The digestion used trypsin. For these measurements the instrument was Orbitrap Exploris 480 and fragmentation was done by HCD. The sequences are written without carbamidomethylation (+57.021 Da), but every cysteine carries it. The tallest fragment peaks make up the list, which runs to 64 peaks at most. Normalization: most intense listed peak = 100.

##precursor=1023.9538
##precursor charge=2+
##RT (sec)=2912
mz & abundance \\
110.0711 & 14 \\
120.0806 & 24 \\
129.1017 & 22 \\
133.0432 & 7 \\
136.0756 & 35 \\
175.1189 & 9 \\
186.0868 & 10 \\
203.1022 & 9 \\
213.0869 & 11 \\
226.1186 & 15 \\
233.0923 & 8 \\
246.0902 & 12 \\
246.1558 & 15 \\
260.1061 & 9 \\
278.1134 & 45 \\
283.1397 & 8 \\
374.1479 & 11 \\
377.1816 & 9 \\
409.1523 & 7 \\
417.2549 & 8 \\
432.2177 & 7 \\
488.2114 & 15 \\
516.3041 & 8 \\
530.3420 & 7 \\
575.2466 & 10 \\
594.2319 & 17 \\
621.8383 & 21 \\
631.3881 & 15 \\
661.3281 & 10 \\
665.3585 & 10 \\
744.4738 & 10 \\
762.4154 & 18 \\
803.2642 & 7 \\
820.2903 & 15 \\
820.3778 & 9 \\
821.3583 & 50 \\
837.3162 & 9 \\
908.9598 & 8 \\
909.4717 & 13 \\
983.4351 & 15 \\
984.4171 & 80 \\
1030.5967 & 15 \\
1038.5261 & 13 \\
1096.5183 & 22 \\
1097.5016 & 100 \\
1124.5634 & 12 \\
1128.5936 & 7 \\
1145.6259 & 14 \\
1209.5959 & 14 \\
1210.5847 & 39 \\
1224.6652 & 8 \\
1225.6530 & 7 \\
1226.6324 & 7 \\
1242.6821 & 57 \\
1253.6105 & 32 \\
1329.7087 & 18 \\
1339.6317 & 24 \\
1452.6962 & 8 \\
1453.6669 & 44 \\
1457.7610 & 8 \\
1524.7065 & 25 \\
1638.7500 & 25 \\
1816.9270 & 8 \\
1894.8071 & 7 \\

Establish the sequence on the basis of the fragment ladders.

Precursor (2+) at m/z 1023.9538: neutral mass 2045.893 Da.

The y ions, taken from the C-terminus, build up from water plus a proton (19.018):
y1 175.1189: +156.1011 = R
y2 246.1558: +71.0369 = A
y(n) 432.2177: +186.0619 = a gap that may be W, or A + D, or E + G (this step gives no order)
y(n) 661.3281: +229.1104 = a gap that may be Q + T (this step gives no order)
y(n) 821.3583: +160.0302 = C(+57.02)
y(n) 984.4171: +163.0588 = Y
y(n) 1097.5016: +113.0845 = L/I
y(n) 1210.5847: +113.0831 = L/I
y(n) 1339.6317: +129.0470 = E
y(n) 1453.6669: +114.0352 = N
y(n) 1524.7065: +71.0396 = A
y(n) 1638.7500: +114.0435 = N
Last y ion to MH+: 408.15 = a gap, not read here

Beginning at a proton (1.007), read the b ions from the N-terminus:
b2 278.1134: +277.1061 = a gap that may be N + Y (this step gives no order)
b3 409.1523: +131.0389 = M
b5 594.2319: +185.0796 = a gap that may be A + N, or G + Q (this step gives no order)
b7 837.3162: +243.0843 = a gap that may be D + Q, or E + N, or G + W (this step gives no order)

These singly charged ions give only part of the sequence: <gap 277.1061>MNANELLYC<gap 229.1104><gap 186.0619>AR. Any L could be I.

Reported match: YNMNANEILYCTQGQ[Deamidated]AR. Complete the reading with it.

277.1061 Da is YN, whose residues add up to 277.106.
229.1104 Da is TQ, whose residues add up to 229.106.
186.0619 Da is GQ[Deamidated], whose residues add up to 186.064.
Peptide mass: 2045.894 Da (calculated).

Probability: 0.95
Fragment annotation: 175.1189 y(1); 246.1558 y(2); 432.2177 y(4); 661.3281 y(6); 821.3583 y(7); 984.4171 y(8); 1097.5016 y(9); 1210.5847 y(10); 1339.6317 y(11); 1453.6669 y(12); 1524.7065 y(13); 1638.7500 y(14); 278.1134 b(2); 409.1523 b(3); 594.2319 b(5); 837.3162 b(7); 820.2903 b(7)-17; 186.0868 NA internal; 246.0902 NM internal; 133.0432 immonium C(cam); 136.0756 immonium Y